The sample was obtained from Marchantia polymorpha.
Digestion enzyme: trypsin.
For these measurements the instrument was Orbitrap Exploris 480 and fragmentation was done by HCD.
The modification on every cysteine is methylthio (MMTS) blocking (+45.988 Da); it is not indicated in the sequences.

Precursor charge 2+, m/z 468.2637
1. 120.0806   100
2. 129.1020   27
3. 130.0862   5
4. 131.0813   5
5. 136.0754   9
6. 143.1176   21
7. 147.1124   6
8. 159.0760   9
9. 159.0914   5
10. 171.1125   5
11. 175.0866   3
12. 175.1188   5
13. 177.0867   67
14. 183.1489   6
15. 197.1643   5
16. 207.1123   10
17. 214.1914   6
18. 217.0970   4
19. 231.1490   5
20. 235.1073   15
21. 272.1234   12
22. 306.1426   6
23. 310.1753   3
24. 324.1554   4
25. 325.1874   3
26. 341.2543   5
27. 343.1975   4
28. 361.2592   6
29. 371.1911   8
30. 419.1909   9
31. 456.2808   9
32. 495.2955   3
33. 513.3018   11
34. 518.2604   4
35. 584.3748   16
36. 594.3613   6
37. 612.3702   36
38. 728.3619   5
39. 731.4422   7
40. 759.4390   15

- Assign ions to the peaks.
  177.0867: y2, 324.1554: y3, 341.2543: b3, 456.2808: b4, 513.3018: b5, 612.3702: b6, 759.4390: b7, 159.0760: y2-18, 306.1426: y3-18, 495.2955: b5-18, 594.3613: b6-18, 214.1914: a2, 584.3748: a6, 731.4422: a7, 207.1123: internal FS-28, 217.0970: internal FS-18, 235.1073: internal FS, 272.1234: internal VDG, 371.1911: internal VDGV, 419.1909: internal DGVF, 120.0806: imm F

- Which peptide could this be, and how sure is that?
  KIVDGVFSA 99%

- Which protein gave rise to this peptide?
  Uncharacterized protein (AXG93_1712s1150, A0A176VYW6), residues 876 to 884.

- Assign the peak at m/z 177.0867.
  m/z 177.0867 represents y2, namely the last 2 residues (SA), charge 1+.

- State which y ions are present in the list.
  y2 and y3.